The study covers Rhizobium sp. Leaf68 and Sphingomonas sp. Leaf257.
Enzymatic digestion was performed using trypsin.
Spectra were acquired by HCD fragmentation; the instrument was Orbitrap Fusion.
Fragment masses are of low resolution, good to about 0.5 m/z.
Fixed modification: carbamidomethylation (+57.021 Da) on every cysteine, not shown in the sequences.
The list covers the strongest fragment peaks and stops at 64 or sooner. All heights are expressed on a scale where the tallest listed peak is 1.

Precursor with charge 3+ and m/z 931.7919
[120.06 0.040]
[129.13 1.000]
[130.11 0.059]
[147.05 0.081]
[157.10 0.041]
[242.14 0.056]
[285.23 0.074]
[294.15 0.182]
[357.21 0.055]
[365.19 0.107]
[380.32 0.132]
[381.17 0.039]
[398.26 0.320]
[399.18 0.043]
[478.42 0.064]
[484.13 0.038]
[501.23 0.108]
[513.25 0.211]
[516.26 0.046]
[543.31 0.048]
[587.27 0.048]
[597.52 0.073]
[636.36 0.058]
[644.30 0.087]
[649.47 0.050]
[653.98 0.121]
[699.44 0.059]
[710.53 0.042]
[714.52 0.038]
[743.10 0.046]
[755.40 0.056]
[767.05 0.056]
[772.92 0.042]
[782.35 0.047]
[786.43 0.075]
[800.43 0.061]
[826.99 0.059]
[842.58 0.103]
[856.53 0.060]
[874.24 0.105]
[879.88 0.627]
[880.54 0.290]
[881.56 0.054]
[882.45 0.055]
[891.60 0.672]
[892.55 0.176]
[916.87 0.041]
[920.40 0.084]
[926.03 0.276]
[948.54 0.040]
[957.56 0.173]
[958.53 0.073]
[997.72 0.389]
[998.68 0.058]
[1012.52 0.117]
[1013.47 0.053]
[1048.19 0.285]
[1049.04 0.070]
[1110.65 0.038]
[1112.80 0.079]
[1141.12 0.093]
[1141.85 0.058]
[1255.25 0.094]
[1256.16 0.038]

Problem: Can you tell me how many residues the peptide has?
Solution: A total of 26 residues.

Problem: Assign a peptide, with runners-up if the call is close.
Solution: GVKLDGETPDERPSSDTEPFSALAFK (0.99)

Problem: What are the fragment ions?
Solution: a2 or y1-H2O at 129.13 | y16++ at 891.60 | y24+++ at 879.88 | y18++ at 997.72 | b4 at 398.26 | y8 at 880.54 | y19++ at 1048.19 | p-H2O+++ at 926.03 | b5 at 513.25 | y2 at 294.15 | b18++ at 957.56 | b4-H2O at 380.32 | b10 at 1012.52 | y3 at 365.19 | b16++ at 842.58 | y23++ at 1255.25 | y21++ at 1141.12 | y1 at 147.05 | b3 at 285.23 | y4 at 478.42 | b8 at 800.43 | y15++ at 826.99 | b7 at 699.44 | y6 at 636.36 | y8 isotope at 881.56 | b10 isotope at 1013.47 | b12++ at 649.47 | b8-H2O at 782.35 | b4 isotope at 399.18 | b2 at 157.10 | F immonium at 120.06 | y10 at 1110.65

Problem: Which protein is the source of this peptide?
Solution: Elongation factor G (fusA, A0A147J999, Sphingomonas sanguinis), residues 290 to 315.

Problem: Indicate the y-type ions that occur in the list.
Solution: y1, y2, y3, y4, y6, y8, y10, y15, y16, y18, y19, y21, y23 and y24.

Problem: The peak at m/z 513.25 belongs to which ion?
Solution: What appears at m/z 513.25 is b5, namely the first 5 residues (GVKLD), charge 1+.

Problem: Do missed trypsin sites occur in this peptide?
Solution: 1, namely after K3.